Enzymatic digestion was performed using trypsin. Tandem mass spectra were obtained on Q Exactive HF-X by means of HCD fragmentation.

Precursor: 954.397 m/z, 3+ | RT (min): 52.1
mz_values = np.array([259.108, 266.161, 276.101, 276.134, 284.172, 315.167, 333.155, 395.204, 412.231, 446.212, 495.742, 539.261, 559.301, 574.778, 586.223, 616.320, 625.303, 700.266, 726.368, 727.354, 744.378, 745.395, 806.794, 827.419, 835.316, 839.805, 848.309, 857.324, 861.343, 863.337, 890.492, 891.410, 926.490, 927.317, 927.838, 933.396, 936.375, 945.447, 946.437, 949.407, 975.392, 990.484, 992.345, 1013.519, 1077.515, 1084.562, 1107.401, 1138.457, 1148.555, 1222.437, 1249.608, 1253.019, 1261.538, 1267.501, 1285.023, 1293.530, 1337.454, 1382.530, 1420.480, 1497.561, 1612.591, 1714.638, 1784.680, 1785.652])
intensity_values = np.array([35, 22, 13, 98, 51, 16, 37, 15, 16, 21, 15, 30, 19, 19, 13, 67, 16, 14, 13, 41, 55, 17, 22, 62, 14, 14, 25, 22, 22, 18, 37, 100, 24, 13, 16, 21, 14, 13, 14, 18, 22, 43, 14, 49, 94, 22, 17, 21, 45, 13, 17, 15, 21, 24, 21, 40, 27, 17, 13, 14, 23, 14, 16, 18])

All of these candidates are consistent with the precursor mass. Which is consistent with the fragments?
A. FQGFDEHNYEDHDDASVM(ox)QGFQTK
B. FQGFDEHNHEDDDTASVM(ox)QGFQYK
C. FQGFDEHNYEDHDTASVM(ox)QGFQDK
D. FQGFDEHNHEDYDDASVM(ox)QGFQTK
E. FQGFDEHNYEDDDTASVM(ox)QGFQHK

Select E (FQGFDEHNYEDDDTASVM(ox)QGFQHK). Looking at matched b and y ions, we get 8 for A, 5 for B, 8 for C, 5 for D and 28 for E.

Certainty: 99%
Labelled peaks:
259.108 → b2-NH3
266.161 → y2-H2O
276.101 → M(ox)Q internal
276.134 → b2
284.172 → y2
333.155 → b3
395.204 → y3-NH3
412.231 → y3
446.212 → y7 2+
495.742 → y8 2+
539.261 → y9 2+
559.301 → y4
574.778 → y10 2+
616.320 → y5
625.303 → y11 2+
727.354 → y6-NH3
744.378 → y6
806.794 → b13 2+
827.419 → y7-CH4SO
848.309 → b14-H2O 2+
857.324 → b14 2+
861.343 → b7
891.410 → y7
926.490 → y8-CH4SO
927.838 → b16-NH3 2+
975.392 → b8
990.484 → y8
1013.519 → y9-CH4SO
1077.515 → y9
1138.457 → b9
1148.555 → y10
1249.608 → y11
1267.501 → b10
1285.023 → y22-NH3 2+
1293.530 → y22 2+
1382.530 → b11
1497.561 → b12
1612.591 → b13
1784.680 → b15